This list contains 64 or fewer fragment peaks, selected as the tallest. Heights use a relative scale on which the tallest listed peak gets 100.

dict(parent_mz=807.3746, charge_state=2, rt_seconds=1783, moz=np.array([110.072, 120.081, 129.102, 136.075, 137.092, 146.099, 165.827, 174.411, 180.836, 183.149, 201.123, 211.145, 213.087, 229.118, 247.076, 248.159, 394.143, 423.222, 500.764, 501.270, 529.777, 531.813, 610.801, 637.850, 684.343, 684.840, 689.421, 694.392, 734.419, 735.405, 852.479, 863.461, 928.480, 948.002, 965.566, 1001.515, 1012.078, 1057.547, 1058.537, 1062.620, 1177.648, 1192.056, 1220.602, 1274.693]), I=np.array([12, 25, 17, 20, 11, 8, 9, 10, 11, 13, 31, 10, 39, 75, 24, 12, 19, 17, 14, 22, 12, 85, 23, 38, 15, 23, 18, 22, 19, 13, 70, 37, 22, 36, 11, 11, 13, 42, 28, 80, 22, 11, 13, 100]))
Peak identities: y6 at 734.419 | y7 at 863.461 | y8²⁺ at 500.764 | y9 at 1057.547 | y10 at 1220.602 | y10²⁺ at 610.801 | y11²⁺ at 684.343 | b2 at 247.076 | b3 at 394.143 | y7-H2O²⁺ at 423.222 | imm. H at 110.072 | imm. F at 120.081 | imm. Y at 136.075 | y11²⁺ M+1 at 684.840
Peptide: MDFYGHEELVFAR
Confidence: secure
Mods: none
Chemical formula: C74H104N18O21S
Monoisotopic mass: 1612.7344 Da
Precursor mass error: +0.1 ppm
Explained intensity: 26%
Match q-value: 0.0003
Neutral mass: 1612.735 Da
Residues whose order the peaks leave open: M1-D2, E8-R13

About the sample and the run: The biological material was derived from Eubacterium maltosivorans. Conditions of this sample: material: cells; medium: basal medium with 2.5 g/L peptone and 2.5 g/L yeast extract; treatment: carnitine; dose: 20 mM; time: late exponential phase. Protein cleavage by trypsin. Instrument = Orbitrap Exploris 480; fragmentation = HCD.